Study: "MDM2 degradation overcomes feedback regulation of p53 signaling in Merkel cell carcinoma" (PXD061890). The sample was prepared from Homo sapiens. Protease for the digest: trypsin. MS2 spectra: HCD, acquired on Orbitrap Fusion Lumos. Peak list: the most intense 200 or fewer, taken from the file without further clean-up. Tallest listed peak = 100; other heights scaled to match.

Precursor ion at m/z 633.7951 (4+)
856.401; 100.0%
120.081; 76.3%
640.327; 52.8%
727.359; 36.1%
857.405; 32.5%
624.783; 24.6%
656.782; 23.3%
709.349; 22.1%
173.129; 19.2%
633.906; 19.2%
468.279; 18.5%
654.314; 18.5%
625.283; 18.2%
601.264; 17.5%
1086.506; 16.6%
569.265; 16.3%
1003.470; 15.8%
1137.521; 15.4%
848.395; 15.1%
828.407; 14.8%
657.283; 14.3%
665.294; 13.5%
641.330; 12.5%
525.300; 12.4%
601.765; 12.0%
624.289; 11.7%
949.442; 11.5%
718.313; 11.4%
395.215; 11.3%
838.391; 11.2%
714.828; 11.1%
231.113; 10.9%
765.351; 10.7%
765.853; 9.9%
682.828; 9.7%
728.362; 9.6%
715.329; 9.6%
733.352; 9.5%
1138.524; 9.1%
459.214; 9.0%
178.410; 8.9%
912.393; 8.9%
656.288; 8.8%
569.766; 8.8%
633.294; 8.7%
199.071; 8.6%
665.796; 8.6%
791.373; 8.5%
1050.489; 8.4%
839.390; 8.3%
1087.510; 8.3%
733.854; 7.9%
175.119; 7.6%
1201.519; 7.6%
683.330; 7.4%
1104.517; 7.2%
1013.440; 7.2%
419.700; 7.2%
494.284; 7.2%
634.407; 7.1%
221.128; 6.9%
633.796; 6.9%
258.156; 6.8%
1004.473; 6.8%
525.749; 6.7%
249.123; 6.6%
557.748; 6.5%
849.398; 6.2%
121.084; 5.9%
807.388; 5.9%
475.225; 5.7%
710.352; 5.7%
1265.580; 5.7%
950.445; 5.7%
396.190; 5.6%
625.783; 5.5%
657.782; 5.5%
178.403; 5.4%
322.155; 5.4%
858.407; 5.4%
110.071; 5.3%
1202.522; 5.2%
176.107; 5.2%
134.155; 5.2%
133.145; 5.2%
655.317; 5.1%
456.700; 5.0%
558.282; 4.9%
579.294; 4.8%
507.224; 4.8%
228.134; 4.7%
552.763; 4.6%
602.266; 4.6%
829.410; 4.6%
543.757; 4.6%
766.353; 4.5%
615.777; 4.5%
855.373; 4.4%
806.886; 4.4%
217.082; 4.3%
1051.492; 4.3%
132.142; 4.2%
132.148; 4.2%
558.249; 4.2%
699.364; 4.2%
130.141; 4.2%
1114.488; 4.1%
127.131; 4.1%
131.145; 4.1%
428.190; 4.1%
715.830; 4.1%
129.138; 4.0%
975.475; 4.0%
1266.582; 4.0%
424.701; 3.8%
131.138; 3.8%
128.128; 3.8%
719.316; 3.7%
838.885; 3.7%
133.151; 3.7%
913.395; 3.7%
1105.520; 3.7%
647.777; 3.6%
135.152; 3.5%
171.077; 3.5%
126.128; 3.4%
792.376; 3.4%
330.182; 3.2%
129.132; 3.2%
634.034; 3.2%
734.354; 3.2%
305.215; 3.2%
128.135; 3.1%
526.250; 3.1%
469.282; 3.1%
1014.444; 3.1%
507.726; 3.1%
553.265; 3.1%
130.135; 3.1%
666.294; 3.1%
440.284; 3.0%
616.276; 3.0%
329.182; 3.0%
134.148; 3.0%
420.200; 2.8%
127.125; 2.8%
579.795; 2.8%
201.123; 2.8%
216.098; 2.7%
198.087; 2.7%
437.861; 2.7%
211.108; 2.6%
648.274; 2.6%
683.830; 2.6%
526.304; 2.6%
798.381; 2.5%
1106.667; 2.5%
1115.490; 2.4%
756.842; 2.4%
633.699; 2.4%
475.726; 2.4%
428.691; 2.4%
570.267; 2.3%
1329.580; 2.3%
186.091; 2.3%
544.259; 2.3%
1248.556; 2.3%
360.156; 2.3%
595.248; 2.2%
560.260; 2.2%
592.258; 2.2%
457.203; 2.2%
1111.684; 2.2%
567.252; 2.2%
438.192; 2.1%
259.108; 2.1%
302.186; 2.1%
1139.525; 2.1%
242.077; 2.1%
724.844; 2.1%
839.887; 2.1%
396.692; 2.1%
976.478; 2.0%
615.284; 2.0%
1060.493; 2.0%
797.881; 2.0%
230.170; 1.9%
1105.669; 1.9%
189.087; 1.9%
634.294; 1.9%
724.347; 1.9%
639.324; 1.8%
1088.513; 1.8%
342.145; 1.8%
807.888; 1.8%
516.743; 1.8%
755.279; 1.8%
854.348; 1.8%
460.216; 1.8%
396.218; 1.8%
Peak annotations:
175.119 y1 +R
322.155 y2 +M[Oxidation]
459.214 y3 +H
558.282 y4 +V
718.313 y5 +C[Carbamidomethyl]
855.373 y6 +H
428.190 y6^2
912.393 y7 +G
456.700 y7^2
1013.440 y8 +T
507.224 y8^2
1114.488 y9 +T
557.748 y9^2
1201.519 y10 +S
601.264 y10^2
1329.580 y11 +Q
665.294 y11^2
714.828 y12^2 +V
765.351 y13^2 +T
468.279 b1 +[TMTpro]-Y
525.300 b2 +G
640.327 b3 +D
727.359 b4 +S
856.401 b5 +E
1003.470 b6 +F
1104.517 b7 +T
258.156 y2-CH4SO
395.215 y3-CH4SO
494.284 y4-CH4SO
654.314 y5-CH4SO
791.373 y6-CH4SO
396.190 y6-CH4SO^2
848.395 y7-CH4SO
424.701 y7-CH4SO^2
949.442 y8-CH4SO
475.225 y8-CH4SO^2
1050.489 y9-CH4SO
525.749 y9-CH4SO^2
1137.521 y10-CH4SO
569.265 y10-CH4SO^2
592.258 y10-H2O^2
1265.580 y11-CH4SO
633.294 y11-CH4SO^2
656.288 y11-H2O^2
656.782 y11-NH3^2
682.828 y12-CH4SO^2
733.352 y13-CH4SO^2
756.842 y13-NH3^2
709.349 b4-H2O
838.391 b5-H2O
1086.506 b7-H2O
440.284 a1
699.364 a4
828.407 a5
975.475 a6
633.796 p^4
1266.582 p^2
171.077 ST-H2O internal
173.129 TV-CO internal
189.087 ST internal
198.087 QS-H2O internal
199.071 SE-H2O internal
201.123 TV internal
216.098 QS internal
217.082 SE internal
221.128 FT-CO internal
228.134 VQ internal
231.113 FT-H2O internal
249.123 FT internal
329.182 TVQ internal
110.071 Imm-H
120.081 Imm-F
305.215 tag ion
126.128 reporter ion
127.125 reporter ion
127.131 reporter ion
128.128 reporter ion
128.135 reporter ion
129.132 reporter ion
129.138 reporter ion
130.135 reporter ion
130.141 reporter ion
131.138 reporter ion
131.145 reporter ion
132.142 reporter ion
132.148 reporter ion
133.145 reporter ion
133.151 reporter ion
134.148 reporter ion
134.155 reporter ion
135.152 reporter ion
121.084 Imm-F isotope
396.218 y3-CH4SO isotope
396.692 y6-CH4SO^2 isotope
428.691 y6^2 isotope
457.203 y7^2 isotope
460.216 y3 isotope
469.282 b1 isotope
475.726 y8-CH4SO^2 isotope
507.726 y8^2 isotope
526.250 y9-CH4SO^2 isotope
526.304 b2 isotope
558.249 y9^2 isotope
569.766 y10-CH4SO^2 isotope
570.267 y10-CH4SO^2 2nd isotope
601.765 y10^2 isotope
602.266 y10^2 2nd isotope
641.330 b3 isotope
655.317 y5-CH4SO isotope
657.283 y11-NH3^2 isotope
657.782 y11-NH3^2 2nd isotope
665.796 y11^2 isotope
666.294 y11^2 2nd isotope
683.330 y12-CH4SO^2 isotope
683.830 y12-CH4SO^2 2nd isotope
710.352 b4-H2O isotope
715.329 y12^2 isotope
715.830 y12^2 2nd isotope
719.316 y5 isotope
728.362 b4 isotope
733.854 y13-CH4SO^2 isotope
734.354 y13-CH4SO^2 2nd isotope
765.853 y13^2 isotope
766.353 y13^2 2nd isotope
792.376 y6-CH4SO isotope
829.410 a5 isotope
839.390 b5-H2O isotope
849.398 y7-CH4SO isotope
857.405 b5 isotope
858.407 b5 2nd isotope
913.395 y7 isotope
950.445 y8-CH4SO isotope
976.478 a6 isotope
1004.473 b6 isotope
1014.444 y8 isotope
1051.492 y9-CH4SO isotope
1087.510 b7-H2O isotope
1088.513 b7-H2O 2nd isotope
1105.520 b7 isotope
1115.490 y9 isotope
1138.524 y10-CH4SO isotope
1139.525 y10-CH4SO 2nd isotope
1202.522 y10 isotope
First choice: [TMTpro]-YGDSEFTVQSTTGHC[Carbamidomethyl]VHM[Oxidation]R, probability 0.99
Modifications: a TMTpro tag on the N-terminus, carbamidomethylation on C15 and oxidation on M18; Elemental formula: C100[13C]7H163N29[15N]2O36S2; Calculated monoisotopic mass: 2531.1494 Da; Precursor mass error: +0.7 ppm; Matched intensity: 84%; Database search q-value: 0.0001; Precursor neutral mass: 2531.151 Da